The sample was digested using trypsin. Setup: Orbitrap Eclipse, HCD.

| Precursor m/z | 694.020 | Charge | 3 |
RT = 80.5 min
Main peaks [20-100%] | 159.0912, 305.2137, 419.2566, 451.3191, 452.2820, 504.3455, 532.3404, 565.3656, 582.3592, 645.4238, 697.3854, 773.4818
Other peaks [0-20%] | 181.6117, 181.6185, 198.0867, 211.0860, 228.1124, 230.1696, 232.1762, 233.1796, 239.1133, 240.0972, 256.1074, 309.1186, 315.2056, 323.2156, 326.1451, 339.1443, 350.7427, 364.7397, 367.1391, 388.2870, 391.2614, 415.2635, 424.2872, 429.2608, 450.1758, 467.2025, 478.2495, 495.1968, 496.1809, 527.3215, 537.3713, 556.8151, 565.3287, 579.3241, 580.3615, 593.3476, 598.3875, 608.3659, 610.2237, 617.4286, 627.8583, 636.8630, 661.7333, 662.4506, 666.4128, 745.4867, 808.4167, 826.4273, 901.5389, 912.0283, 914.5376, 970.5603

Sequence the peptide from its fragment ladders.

The neutral mass calculated from the precursor m/z 694.020 and charge 3+ is 2079.038 Da.

y series, read from the C-terminus, beginning at water plus a proton (19.018):
y1 451.3191: +432.3013 = K(+304.21)
y2 582.3592: +131.0401 = M
y3 697.3854: +115.0262 = D
y4 826.4273: +129.0419 = E
Spacing between the final y ion and MH+: 1253.62 = a gap of unknown composition

Beginning at a proton (1.007), read the b ions from the N-terminus:
b1 419.2566: +418.2493 = N with the terminal +304.21
b2 532.3404: +113.0838 = L/I
b3 645.4238: +113.0834 = L/I
b4 773.4818: +128.0580 = Q
b5 901.5389: +128.0571 = Q

b 901.5389 plus y 826.4273 differs from the neutral mass plus two protons by 353.09 = a gap of unknown composition

That gives (+304.21)-NLLQQ<353.09>EDMK(+304.21); these steps do not settle the rest. Read L as L or I.

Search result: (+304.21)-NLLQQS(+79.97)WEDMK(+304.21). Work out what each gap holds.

353.09 Da is S(+79.97)W, whose residues add up to 353.078.
The peptide's calculated mass is 2079.036 Da.

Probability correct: 99%
Annotated peaks: 451.32 = y1 +K(+304.21) | 582.36 = y2 +M | 697.39 = y3 +D | 826.43 = y4 +E | 419.26 = b1 +(+304.21)-N | 532.34 = b2 +L | 645.42 = b3 +L | 773.48 = b4 +Q | 901.54 = b5 +Q | 565.33 = y2-NH3 | 808.42 = y4-H2O | 970.56 = b6-H3PO4 | 391.26 = a1 | 504.35 = a2 | 617.43 = a3 | 745.49 = a4 | 159.09 = imm W | 305.21 = tag ion